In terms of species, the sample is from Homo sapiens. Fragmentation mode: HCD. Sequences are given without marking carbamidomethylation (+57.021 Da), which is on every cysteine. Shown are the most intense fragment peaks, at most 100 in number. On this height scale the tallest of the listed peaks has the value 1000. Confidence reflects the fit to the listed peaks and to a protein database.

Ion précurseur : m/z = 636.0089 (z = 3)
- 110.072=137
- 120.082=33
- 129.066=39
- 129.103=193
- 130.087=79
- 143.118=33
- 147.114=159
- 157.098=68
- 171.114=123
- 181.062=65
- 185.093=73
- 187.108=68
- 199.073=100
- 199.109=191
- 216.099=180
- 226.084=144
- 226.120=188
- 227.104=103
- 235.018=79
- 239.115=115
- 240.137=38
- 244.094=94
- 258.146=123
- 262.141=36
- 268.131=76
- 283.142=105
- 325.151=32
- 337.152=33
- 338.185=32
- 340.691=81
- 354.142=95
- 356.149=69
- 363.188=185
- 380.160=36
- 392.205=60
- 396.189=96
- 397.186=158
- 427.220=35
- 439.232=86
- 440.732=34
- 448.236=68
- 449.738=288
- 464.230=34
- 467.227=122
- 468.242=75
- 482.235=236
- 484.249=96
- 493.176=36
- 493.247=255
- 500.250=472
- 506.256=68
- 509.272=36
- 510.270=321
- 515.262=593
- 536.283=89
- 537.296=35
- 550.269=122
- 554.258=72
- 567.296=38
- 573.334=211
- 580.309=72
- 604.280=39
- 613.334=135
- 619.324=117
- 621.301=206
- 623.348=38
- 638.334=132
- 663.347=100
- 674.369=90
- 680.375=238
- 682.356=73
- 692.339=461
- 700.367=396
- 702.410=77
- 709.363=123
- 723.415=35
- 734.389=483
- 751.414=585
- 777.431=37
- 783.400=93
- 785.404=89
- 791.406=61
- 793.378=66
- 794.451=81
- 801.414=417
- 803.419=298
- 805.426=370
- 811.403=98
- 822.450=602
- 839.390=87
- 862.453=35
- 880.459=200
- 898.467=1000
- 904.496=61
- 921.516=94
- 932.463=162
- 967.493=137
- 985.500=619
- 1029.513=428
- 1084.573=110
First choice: IPQGNLGAAVSPTSIHTDK (confidence 95%)
Precursor error: +4.9 ppm
Explained intensity: 64%
Bond coverage: 14 of 18
Protein: Transcription factor SOX-5 (SOX5, P35711)
Location: 360-378
Species: Homo sapiens
Fragment matches:
* 147.11 = y1
* 262.14 = y2
* 363.19 = y3
* 500.25 = y4
* 613.33 = y5
* 700.37 = y6
* 801.41 = y7
* 898.47 = y8
* 449.74 = y8^2
* 985.50 = y9
* 1084.57 = y10
* 510.27 = b5
* 623.35 = b6
* 680.38 = b7
* 751.41 = b8
* 822.45 = b9
* 921.52 = b10
* 880.46 = b18^2
* 129.10 = y1-H2O
* 130.09 = y1-NH3
* 482.24 = y4-H2O
* 682.36 = y6-H2O
* 783.40 = y7-H2O
* 392.21 = y7-H2O^2
* 440.73 = y8-H2O^2
* 967.49 = y9-H2O
* 484.25 = y9-H2O^2
* 663.35 = b7-NH3
* 734.39 = b8-NH3
* 805.43 = b9-NH3
* 904.50 = b10-NH3
* 723.42 = a8
* 794.45 = a9
* 129.07 = int GA
* 143.12 = int LG-CO
* 157.10 = int SP-CO
* 171.11 = int LG
* 185.09 = int SP
* 187.11 = int VS
* 199.11 = int PT
* 226.12 = int PQ
* 239.12 = int HT
* 240.14 = int AVS-H2O
* 258.15 = int AVS
* 283.14 = int PQG
* 338.19 = int SIH
* 354.14 = int HTD
* 397.19 = int PQGN
* 439.23 = int TSIH
* 467.23 = int IHTD
* 536.28 = int PTSIH
* 567.30 = int PQGNLG
* 110.07 = H immonium